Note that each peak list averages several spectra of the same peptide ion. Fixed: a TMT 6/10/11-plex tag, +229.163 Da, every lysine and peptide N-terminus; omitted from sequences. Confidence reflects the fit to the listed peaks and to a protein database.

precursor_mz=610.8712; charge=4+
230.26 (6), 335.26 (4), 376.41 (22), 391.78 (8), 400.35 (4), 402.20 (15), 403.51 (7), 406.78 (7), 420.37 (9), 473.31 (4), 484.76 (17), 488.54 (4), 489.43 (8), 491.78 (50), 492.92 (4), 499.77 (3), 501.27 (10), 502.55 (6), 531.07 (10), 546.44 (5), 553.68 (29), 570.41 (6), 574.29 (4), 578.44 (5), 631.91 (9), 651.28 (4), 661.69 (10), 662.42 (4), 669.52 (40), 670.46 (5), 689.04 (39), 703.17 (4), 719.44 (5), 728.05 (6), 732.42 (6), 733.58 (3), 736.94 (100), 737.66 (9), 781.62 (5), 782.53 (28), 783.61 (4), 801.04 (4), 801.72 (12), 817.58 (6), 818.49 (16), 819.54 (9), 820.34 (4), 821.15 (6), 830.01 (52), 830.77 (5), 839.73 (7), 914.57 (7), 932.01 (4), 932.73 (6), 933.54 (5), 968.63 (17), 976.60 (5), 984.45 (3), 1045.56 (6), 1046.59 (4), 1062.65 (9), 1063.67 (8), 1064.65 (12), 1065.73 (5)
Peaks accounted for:
- 376.41: y1
- 489.43: y2
- 631.91: y7(2+)
- 736.94: y9(2+)
- 491.78: y9(3+)
- 801.72: y10(2+)
- 830.01: y11(2+)
- 553.68: y11(3+)
- 570.41: b3
- 669.52: b4
- 782.53: b5
- 839.73: b6
- 420.37: b6(2+)
- 968.63: b7
- 976.60: b14(2+)
- 670.46: b4 M+1
- 783.61: b5 M+1
Best match: IINVIGEPIDEKGDIK 99%
Formula: C102[13C]12H193N22[15N]3O32; Matched intensity: 54%; Bonds covered: 8 of 15; Protein's organism: Zea mays; Order taken from the database: I1-N3, P8-I9, D10-D14

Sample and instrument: Origin (species): Zea mays. The fragments were produced by CID. Expect fragment mass errors of up to 0.5 m/z.